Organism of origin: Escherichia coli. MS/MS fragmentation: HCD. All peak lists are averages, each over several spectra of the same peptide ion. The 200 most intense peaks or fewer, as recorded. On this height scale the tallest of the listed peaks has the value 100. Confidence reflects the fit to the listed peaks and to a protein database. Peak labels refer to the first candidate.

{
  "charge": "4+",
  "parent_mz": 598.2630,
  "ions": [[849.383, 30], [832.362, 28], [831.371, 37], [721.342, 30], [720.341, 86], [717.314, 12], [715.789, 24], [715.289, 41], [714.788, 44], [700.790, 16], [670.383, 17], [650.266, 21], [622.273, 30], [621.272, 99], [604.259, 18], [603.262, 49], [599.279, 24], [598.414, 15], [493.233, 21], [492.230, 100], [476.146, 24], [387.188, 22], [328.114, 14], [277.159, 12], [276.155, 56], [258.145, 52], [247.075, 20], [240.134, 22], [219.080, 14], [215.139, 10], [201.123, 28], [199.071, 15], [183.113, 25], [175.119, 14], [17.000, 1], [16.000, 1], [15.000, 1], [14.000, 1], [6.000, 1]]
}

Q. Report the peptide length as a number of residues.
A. 20 residues in total.

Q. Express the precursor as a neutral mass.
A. Multiplying (m/z − 1.00728) by 4 gives a neutral mass of 2389.023 Da.

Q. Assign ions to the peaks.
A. y2 = 276.16; y4 = 492.23; y5 = 621.27; y6 = 720.34; y7 = 849.38; b2 = 247.08; b4 = 476.15; b11^2 = 650.27; b12^2 = 714.79; y2-H2O = 258.15; y3-H2O = 387.19; y5-H2O = 603.26; y7-H2O = 831.37; a2 = 219.08; y2 iso1 = 277.16; y4 iso1 = 493.23; y5-H2O iso1 = 604.26; y5 iso1 = 622.27; b12^2 iso1 = 715.29; b12^2 iso2 = 715.79; y6 iso1 = 721.34; y7-H2O iso1 = 832.36

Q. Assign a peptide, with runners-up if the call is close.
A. MDNDKIDQHSDEIEVESEEK [very strong]

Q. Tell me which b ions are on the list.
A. b2, b4, b11 and b12.

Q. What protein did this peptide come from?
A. Inner membrane protein YfdC (yfdC, P37327), residues 1 to 20.

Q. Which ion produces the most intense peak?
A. The peak at m/z 492.230 is assigned to y4, which represents the last 4 residues (SEEK), charge 1+.

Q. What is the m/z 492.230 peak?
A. m/z 492.230: y4, the last 4 residues (SEEK), charge 1+.